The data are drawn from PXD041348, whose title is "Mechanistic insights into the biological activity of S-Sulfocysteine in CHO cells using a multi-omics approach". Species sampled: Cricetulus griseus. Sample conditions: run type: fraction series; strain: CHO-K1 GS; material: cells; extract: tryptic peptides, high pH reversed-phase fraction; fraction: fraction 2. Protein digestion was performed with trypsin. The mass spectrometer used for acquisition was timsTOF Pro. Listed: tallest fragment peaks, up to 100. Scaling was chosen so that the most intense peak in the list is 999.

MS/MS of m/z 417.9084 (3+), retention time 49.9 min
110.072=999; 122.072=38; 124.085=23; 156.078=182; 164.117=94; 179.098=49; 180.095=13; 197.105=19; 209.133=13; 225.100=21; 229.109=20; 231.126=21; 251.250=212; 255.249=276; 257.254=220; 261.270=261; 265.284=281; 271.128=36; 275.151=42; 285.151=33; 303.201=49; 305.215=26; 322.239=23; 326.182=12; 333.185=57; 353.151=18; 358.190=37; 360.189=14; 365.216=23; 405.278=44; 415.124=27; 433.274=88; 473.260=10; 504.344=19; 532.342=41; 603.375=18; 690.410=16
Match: [+304.2071]-QVASHVGLH
Confidence: more likely than not, 75%
Alternatives: something unlisted (less likely, 25%)
Fragment annotation: imm. H (110.07) | y1+ (156.08) | b1+ (433.27) | a1+ (405.28) | b2+ (532.34) | intact tag (305.22) | int. SH (225.10) | a2+ (504.34) | int. SH-CO (197.11) | b3+ (603.38) | b4+ (690.41) | y3+ (326.18)